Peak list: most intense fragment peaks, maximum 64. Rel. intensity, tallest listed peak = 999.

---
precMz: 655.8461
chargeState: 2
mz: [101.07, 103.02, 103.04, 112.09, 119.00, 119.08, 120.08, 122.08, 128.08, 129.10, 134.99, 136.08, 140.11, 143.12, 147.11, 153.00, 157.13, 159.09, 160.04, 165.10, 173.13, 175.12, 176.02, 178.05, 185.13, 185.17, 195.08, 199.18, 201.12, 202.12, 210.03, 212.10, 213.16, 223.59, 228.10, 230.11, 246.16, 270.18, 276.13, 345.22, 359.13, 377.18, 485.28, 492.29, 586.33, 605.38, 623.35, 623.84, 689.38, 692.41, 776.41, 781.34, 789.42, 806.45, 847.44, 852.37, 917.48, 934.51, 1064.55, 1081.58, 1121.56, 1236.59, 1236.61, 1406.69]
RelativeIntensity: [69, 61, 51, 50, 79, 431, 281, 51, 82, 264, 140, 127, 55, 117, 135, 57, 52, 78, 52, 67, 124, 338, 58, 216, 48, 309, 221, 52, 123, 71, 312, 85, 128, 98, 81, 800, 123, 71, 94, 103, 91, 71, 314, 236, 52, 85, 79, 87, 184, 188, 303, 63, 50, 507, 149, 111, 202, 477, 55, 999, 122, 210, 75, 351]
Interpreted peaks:
mz,ion
175.12,y1
246.16,y2
345.22,y3
492.29,y4
605.38,y5
692.41,y6
806.45,y7
934.51,y8
1081.58,y9
230.11,b2
377.18,b3
789.42,y7-NH3
917.48,y8-NH3
1064.55,y9-NH3
212.10,b2-H2O
202.12,a2
173.13,internal SL-CO
201.12,internal SL
276.13,internal QF
101.07,imm Q
112.09,imm R-NH3
120.08,imm F
Likeliest peptide: TQFQNSLFVAR
Match confidence: near certain, 99%
Modifications: none
Monoisotopic mass: 1309.6779 Da
Error: -0.2 ppm
Backbone bonds with an ion: 9 of 10
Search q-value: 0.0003
From protein: Glutamate decarboxylase (GAD1, Q04792)
Organism: Saccharomyces cerevisiae
Observed mass: 1309.678 Da
Order not shown by the fragments: T1-Q2

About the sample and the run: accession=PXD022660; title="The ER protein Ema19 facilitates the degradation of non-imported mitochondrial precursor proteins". Organisms in this study: Chlamydomonas reinhardtii and Saccharomyces cerevisiae. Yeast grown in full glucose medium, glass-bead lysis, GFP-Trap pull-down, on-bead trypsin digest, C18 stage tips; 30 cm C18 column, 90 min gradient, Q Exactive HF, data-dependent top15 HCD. Sample conditions: material: cell lysate; medium: full medium with 2% glucose; extract: GFP-Trap co-immunoprecipitation, on-bead tryptic digest. Proteins were subjected to digestion with trypsin. Source instrument: Q Exactive HF. The software merged each recognised isotope cluster into one peak at charge 1.